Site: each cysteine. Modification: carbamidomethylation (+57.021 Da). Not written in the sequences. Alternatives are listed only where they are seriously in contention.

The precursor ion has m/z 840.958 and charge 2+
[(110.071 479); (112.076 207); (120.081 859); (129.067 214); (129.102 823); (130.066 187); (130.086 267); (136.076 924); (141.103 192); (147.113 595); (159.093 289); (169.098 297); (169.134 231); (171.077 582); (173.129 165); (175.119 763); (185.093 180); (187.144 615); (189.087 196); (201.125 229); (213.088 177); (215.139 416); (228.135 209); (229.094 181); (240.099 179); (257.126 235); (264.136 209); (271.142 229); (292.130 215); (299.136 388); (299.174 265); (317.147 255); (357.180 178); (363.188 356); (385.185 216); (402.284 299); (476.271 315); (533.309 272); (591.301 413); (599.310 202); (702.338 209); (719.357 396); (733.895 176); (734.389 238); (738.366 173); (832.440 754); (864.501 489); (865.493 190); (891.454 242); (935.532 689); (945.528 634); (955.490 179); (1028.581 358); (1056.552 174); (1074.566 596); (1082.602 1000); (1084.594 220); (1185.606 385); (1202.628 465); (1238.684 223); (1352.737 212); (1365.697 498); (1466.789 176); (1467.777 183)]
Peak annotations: [(120.081, "F immonium"), (175.119, "y1"), (187.144, "a2"), (215.139, "b2"), (385.185, "internal NNK(+27.99)"), (402.284, "y3"), (599.310, "b5"), (733.895, "y12++"), (832.440, "precursor-NH3++"), (864.501, "y7"), (935.532, "y8"), (1082.602, "y9"), (1238.684, "y10"), (1352.737, "y11"), (1466.789, "y12")]
Best candidate: TLNNK(+27.99)FASFIDKVR, fairly high
Mods: formylation on K5 | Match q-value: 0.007 | Order taken from the database: T1-L2, S8-D11, K12-V13

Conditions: This one is from Homo sapiens. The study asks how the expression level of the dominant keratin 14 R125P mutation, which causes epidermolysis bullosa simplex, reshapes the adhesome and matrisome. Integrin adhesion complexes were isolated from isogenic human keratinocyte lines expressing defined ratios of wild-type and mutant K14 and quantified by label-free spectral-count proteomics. Sample details: material: integrin adhesion complexes from keratinocytes; time: 72 h culture; extract: DTBP-crosslinked integrin adhesion complex isolation, in-gel trypsin digestion. The peptides come from proteins digested with trypsin. Instrument used: Q Exactive HF.